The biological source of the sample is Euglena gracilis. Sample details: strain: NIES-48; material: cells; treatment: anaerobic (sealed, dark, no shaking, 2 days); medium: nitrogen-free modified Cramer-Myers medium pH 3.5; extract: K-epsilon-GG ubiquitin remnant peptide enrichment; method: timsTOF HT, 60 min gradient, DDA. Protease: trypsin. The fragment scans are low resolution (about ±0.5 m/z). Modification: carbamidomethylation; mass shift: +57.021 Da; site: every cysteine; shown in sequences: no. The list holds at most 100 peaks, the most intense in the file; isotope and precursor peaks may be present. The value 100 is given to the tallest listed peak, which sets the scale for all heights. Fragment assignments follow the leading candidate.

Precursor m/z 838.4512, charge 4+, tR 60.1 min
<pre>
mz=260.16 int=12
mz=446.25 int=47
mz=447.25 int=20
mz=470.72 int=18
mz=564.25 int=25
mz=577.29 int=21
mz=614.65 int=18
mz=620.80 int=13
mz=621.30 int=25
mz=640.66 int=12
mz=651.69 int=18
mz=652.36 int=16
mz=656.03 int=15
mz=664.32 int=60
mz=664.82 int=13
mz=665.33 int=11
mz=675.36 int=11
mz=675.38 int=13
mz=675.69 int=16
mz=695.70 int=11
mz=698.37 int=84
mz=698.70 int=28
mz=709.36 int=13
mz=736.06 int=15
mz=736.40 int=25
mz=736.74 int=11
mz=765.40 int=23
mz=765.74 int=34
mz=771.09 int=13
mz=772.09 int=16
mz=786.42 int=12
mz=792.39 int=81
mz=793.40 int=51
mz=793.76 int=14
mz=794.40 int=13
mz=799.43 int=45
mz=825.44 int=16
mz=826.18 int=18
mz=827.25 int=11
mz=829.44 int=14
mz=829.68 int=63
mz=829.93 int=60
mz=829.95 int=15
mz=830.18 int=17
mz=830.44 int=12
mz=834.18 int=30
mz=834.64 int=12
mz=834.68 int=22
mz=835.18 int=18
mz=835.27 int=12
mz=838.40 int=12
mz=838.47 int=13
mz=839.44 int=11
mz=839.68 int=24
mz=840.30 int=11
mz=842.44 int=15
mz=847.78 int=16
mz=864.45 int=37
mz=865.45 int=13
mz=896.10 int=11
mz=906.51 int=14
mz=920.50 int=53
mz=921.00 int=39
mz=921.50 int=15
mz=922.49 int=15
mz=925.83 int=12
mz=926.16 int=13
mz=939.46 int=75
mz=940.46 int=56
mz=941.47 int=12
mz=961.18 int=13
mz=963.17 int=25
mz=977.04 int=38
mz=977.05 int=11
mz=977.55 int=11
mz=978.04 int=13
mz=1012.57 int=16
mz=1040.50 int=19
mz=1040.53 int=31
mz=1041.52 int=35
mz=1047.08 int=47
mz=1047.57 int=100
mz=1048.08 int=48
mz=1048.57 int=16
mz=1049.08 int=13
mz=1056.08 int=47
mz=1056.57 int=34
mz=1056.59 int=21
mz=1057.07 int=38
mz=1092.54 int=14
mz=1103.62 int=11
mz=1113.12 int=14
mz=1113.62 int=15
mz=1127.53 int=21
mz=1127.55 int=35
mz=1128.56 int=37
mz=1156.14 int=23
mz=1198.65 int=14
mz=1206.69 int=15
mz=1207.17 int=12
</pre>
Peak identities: 260.16 = y2+, 446.25 = y3+, 447.25 = y3+ isotope, 564.25 = b10++ or y9++, 577.29 = y4+, 664.32 = y5+, 792.39 = y6+, 793.40 = y6+ isotope, 864.45 = b16++, 920.50 = b17++, 939.46 = y7+, 940.46 = y7+ isotope, 977.04 = b18++, 1012.57 = b19++ or a9+, 1040.50 = y8+, 1047.08 = b20-H2O++, 1056.08 = b20++, 1103.62 = b21-H2O++ or y20-H2O++, 1127.53 = y9+, 1156.14 = b22++ or y21++, 1206.69 = b23++
Likeliest peptide: VVAPPERKYSVWIGGSILASLSTFQSMWIK
Reliability: 99%
Modified residues: none
Formula: C157H244N38O41S
Calculated monoisotopic mass: 3349.7897 Da
Precursor error: -4.2 ppm
Explained intensity: 32%
Bonds covered: 12 of 29
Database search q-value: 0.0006
Protein: Actin (O65204)
Protein positions: 331-360
Stretches of unproven order: V1-S16, A19-S20, I29-K30